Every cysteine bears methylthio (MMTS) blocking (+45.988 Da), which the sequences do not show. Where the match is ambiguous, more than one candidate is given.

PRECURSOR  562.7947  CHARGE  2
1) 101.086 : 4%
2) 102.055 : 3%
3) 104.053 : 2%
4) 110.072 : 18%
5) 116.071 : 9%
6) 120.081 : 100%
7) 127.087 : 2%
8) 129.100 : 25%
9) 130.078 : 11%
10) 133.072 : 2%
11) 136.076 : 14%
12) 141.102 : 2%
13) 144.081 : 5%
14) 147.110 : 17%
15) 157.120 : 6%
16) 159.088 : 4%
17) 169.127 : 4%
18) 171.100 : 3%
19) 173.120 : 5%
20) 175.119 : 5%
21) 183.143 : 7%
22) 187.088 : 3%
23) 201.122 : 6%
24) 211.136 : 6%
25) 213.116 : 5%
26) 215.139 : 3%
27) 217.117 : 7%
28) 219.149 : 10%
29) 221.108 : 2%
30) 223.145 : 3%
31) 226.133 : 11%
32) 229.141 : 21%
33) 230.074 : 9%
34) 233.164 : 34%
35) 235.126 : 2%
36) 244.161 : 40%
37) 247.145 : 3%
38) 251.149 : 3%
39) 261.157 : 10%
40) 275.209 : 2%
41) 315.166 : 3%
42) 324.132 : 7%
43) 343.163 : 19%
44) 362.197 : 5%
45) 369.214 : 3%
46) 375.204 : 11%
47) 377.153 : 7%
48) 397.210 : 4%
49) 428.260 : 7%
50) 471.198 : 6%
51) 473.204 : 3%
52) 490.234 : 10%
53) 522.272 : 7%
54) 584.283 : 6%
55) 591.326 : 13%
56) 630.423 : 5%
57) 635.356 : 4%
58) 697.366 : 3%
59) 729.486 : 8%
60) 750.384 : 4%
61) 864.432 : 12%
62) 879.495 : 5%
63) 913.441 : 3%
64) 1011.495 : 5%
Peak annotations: {"120.081": "immonium F", "244.161": "y2", "233.164": "a2", "129.100": "y1-H2O", "343.163": "NDI internal", "864.432": "y7", "375.204": "b3", "490.234": "b4", "261.157": "b2", "522.272": "y4", "1011.495": "y8", "750.384": "b6", "635.356": "y5", "473.204": "b4-NH3", "104.053": "immonium M"}
Best match: LFNDIFMPK (0.99)
Molecular formula: C54H81N11O13S
Theoretical neutral mass: 1123.5736 Da
Precursor error: +1.1 ppm
Backbone bonds with an ion: 7 of 8
From protein: Trigger factor (tig, A8FJZ4)
Organism: Campylobacter jejuni
Measured neutral mass: 1123.575 Da
Stretches of unproven order: P8-K9

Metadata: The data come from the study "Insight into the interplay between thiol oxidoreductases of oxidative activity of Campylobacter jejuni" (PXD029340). Species of origin: Campylobacter jejuni subsp. jejuni 81116. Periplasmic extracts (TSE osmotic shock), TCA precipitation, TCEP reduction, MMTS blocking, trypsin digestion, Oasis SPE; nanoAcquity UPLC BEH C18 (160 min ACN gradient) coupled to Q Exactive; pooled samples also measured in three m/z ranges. Conditions of this sample: strain: 81116; genome: CP000814; material: cells; extract: periplasmic proteins (osmotic shock, TCA precipitation); medium: BHI with 5% fetal bovine serum; time: 16-18 h; setting: microaerobic, 37 °C. Digestion was done with trypsin. Spectra were acquired on Q Exactive.